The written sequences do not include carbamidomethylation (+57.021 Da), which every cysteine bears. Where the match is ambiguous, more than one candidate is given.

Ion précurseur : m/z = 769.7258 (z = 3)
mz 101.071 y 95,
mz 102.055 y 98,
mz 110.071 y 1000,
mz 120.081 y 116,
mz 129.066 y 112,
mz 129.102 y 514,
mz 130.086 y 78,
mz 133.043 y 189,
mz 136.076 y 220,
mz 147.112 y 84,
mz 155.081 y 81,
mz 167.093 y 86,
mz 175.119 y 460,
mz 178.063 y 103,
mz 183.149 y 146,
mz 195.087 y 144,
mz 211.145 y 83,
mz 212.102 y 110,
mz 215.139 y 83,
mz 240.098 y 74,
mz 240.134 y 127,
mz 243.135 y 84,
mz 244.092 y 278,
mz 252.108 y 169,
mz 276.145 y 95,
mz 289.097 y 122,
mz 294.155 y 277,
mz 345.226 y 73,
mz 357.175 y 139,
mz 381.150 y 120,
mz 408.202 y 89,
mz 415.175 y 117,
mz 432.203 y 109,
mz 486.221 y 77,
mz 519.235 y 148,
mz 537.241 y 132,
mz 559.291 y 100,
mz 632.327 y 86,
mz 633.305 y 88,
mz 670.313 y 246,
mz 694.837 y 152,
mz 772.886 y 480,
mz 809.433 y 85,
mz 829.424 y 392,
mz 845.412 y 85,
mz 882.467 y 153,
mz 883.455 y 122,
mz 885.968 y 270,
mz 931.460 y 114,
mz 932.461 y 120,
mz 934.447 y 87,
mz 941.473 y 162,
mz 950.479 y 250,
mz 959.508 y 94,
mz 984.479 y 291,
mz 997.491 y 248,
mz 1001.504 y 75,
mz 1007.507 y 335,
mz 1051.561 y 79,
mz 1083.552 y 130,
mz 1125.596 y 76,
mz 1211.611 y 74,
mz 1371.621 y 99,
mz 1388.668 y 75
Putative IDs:
1. VGHNEIIGVCQVGNEAERLGR (90%)
Calculated mass: 2306.1550 Da
Mass error: +0.3 ppm
Explained intensity: 68%
Order not shown by the fragments: V1-H3, G8-V9, C10-V12, G13-R18, L19-G20
Matched peaks:
175.119: y1
345.226: y3
1001.504: y9
1388.668: y12
694.837: y12 2+
772.886: y14 2+
829.424: y15 2+
885.968: y16 2+
950.479: y17 2+
1007.507: y18 2+
294.155: b3
408.202: b4
537.241: b5
984.479: y9-NH3
1083.552: y10-NH3
1211.611: y11-NH3
941.473: y17-H2O 2+
276.145: b3-H2O
519.235: b5-H2O
633.305: b6-NH3
129.102: a2
167.093: int GH-CO
195.087: int GH
215.139: int EI-CO
243.135: int EI
244.092: int NE
252.108: int HN
289.097: int CQ
357.175: int NEI
381.150: int HNE
101.071: immonium Q
102.055: immonium E
110.071: immonium H
133.043: immonium C(cam)

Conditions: Recorded for this sample: run type: standard. For these spectra the fragmentation method was HCD. Sample: chemically synthesised peptides.